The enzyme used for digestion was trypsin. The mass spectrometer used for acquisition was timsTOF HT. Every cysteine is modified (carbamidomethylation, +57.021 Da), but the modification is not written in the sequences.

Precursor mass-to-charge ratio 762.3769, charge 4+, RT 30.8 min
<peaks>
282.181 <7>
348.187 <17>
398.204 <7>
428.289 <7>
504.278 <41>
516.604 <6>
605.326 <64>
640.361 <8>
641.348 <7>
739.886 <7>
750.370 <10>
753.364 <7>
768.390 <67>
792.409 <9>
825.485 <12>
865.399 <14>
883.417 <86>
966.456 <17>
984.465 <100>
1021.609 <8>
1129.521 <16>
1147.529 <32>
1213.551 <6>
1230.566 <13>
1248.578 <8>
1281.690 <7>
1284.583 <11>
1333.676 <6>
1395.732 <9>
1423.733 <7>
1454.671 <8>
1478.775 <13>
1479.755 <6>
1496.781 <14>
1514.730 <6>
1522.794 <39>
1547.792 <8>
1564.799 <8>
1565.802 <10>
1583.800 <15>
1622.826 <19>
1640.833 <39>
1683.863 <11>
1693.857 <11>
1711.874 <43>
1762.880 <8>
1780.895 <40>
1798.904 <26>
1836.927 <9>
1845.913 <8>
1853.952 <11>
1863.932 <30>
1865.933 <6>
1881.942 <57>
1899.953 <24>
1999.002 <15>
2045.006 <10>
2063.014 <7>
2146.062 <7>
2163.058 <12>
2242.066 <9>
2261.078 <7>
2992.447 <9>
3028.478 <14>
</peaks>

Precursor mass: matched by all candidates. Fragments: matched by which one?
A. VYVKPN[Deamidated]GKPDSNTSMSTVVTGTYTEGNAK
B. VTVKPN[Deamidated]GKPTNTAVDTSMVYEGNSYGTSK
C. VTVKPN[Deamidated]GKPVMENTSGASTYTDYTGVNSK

Which one? C, VTVKPN[Deamidated]GKPVMENTSGASTYTDYTGVNSK.

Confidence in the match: fairly high, 95%
Fragment ions: [(984.465, "y9"), (883.417, "y8"), (768.390, "y7"), (605.326, "y6"), (1881.942, "b19-18"), (1711.874, "b17"), (504.278, "y5"), (1780.895, "b18-18"), (1640.833, "b16"), (1147.529, "y10"), (1798.904, "b18"), (1899.953, "b19"), (1622.826, "b16-18"), (966.456, "y9-18"), (348.187, "y3"), (1129.521, "y10-18"), (1583.800, "b15"), (865.399, "y8-18"), (1496.781, "b14"), (1230.566, "y11-18"), (1478.775, "b14-18"), (825.485, "b8"), (1693.857, "b17-18"), (2045.006, "b20-18"), (1565.802, "b15-18"), (792.409, "b15(2+)"), (1395.732, "b13"), (1021.609, "b10"), (640.361, "b6"), (1248.578, "y11"), (428.289, "b4"), (2146.062, "b21-18"), (282.181, "b3-18"), (1281.690, "b12"), (641.348, "b12(2+)"), (398.204, "internal KPN[Deamidated]G"), (739.886, "b14-18(2+)"), (2063.014, "b20"), (2261.078, "b22-18"), (1479.755, "b14-17")]